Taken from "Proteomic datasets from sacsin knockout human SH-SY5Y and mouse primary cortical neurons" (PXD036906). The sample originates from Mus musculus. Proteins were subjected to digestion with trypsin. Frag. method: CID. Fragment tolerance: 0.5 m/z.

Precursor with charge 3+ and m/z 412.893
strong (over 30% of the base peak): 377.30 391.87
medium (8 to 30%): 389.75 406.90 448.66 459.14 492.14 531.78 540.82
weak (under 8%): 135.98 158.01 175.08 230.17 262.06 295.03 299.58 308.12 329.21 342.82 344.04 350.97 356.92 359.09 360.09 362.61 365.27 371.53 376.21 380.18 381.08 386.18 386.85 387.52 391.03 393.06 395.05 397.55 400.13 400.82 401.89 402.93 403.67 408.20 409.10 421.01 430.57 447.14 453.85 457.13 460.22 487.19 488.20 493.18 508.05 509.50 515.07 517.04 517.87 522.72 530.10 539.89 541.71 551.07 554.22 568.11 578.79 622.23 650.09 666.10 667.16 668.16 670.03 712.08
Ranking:
1. [TMT6plex]-NDRNVFSR (high, 99%)
Molecular formula: C49[13C]4H86N17[15N]O16
Intensity explained: 23%
Backbone bonds with an ion: 6 of 7
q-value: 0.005
From protein: Kinesin-like protein KIF21B (Kif21b, Q9QXL1)
Location: 1250-1257
Protein's organism: Mus musculus
Residues whose order the peaks leave open: N1-D2
Peak annotations: 175.08: y1 | 262.06: y2 | 409.10: y3 | 622.23: y5 | 389.75: y6(2+) | 459.14: b2 | 365.27: b4(2+) | 488.20: b6(2+) | 531.78: b7(2+) | 406.90: p-H2O(3+) | 460.22: b2 isotope